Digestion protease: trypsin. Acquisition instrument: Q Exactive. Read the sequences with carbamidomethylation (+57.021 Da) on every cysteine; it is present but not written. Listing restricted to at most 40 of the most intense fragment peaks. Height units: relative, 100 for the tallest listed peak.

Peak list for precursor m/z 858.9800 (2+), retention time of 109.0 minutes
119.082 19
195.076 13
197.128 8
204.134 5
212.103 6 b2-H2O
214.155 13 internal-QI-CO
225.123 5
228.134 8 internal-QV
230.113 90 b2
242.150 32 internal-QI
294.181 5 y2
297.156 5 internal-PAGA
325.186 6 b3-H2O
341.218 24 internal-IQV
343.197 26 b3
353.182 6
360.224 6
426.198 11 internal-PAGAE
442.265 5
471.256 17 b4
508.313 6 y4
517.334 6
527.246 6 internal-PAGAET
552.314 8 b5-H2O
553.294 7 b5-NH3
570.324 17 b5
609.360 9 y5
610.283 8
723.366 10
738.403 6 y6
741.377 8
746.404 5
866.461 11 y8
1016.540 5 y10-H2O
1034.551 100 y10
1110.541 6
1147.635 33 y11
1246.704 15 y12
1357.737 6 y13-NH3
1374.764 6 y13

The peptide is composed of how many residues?
Number of residues: 16.

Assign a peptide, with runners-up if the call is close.
1) TQIQVLPAGAETTLFK (very high)

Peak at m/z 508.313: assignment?
m/z 508.313, ion y4, the last 4 residues (TLFK), charge 1+.

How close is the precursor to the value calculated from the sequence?
Theoretical m/z = 858.9802, thus error = -0.2 ppm.

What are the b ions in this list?
b2, b3, b4 and b5.

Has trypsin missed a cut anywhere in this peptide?
No missed sites.